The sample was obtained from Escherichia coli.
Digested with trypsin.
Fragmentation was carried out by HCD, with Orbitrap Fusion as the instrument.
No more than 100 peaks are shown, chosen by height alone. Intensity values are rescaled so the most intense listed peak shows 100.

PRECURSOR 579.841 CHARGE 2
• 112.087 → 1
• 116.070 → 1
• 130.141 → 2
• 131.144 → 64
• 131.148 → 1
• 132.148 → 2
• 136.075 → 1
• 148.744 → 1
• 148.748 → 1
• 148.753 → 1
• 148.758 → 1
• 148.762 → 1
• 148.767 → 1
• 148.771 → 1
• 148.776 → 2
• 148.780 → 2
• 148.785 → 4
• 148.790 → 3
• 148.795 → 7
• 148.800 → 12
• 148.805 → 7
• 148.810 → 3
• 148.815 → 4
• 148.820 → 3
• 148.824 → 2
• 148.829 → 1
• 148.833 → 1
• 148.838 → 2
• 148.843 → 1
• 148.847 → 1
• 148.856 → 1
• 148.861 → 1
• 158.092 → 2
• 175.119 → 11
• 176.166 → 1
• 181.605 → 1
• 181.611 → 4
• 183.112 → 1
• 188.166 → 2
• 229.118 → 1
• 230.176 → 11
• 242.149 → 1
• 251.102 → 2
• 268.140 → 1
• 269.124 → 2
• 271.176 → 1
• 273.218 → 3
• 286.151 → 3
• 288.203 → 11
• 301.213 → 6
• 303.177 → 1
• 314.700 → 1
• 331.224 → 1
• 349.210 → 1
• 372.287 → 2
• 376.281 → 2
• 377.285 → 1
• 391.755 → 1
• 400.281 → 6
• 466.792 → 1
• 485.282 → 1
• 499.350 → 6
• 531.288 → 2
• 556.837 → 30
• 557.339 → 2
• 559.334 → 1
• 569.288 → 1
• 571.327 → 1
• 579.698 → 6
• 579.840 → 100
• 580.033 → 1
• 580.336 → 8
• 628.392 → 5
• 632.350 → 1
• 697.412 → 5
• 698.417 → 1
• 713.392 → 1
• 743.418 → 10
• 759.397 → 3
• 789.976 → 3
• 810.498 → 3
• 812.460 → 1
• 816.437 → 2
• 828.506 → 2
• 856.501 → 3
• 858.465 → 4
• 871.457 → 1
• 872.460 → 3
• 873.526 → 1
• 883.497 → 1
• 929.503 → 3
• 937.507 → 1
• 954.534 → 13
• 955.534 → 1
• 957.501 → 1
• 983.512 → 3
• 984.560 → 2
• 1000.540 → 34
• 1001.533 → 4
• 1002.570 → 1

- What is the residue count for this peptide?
  Number of residues: 8.

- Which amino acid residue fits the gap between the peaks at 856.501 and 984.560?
  With a residue mass of 128.059, glutamine (Q) matches the gap of 128.059.

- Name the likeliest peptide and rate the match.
  1. [TMT6plex]-AVVES[Formyl]IQR: 0.90

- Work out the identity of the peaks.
  579.840 parent++, 131.144 tag reporter, 175.119 y1, 743.418 b5, 580.336 parent++ isotope, 301.213 b1, 499.350 b3, 400.281 b2, 628.392 b4, 858.465 y7, 273.218 a1, 856.501 b6, 759.397 y6, 286.151 y2-NH3, 130.141 tag reporter, 531.288 y4, 372.287 a2, 158.092 y1-NH3, 984.560 b7, 828.506 a6, 132.148 tag reporter isotope, 571.327 parent-NH3++, 131.148 tag reporter, 303.177 y2, 112.087 imm(R-NH3)

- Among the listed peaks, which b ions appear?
  b1, b2, b3, b4, b5, b6 and b7.

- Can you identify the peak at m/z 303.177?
  m/z 303.177 is due to y2, that is, the last 2 residues (QR), charge 1+.

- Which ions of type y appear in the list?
  y1, y2, y4, y6 and y7.

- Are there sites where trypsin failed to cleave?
  Zero missed sites.